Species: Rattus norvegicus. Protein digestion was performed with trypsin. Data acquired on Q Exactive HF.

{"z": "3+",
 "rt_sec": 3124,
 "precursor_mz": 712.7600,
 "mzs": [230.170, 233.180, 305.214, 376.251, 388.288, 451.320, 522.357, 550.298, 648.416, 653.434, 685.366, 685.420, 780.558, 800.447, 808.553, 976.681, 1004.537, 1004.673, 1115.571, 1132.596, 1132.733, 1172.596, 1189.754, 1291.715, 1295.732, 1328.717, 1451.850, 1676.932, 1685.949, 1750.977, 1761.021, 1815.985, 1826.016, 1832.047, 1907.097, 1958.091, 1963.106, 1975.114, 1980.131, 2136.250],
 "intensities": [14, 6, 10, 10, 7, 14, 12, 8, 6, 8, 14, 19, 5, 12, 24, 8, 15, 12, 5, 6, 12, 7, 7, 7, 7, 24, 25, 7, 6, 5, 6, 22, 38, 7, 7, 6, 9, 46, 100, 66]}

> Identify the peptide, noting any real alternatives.
(+304.21)-AK(+304.21)PVQGFDYAK(+304.21)
Match probability: 99%

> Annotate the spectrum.
cleaved tag (305.21); b1 (376.25); y1 (451.32); y2 (522.36); y3 (685.42); a2 (780.56); y4 (800.45); b2 (808.55); a4 (976.68); y6 (1004.54); b4 (1004.67); y7-17 (1115.57); y7 (1132.60); b5 (1132.73); b6 (1189.75); y9 (1328.72); b8 (1451.85); b10 (1685.95); y10 (1761.02); parent (2136.25)

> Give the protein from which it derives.
RIKEN cDNA D430041D05 gene like (G2, A0A8I6GJS5), residues 1523 to 1533 (shared; other genes: 1).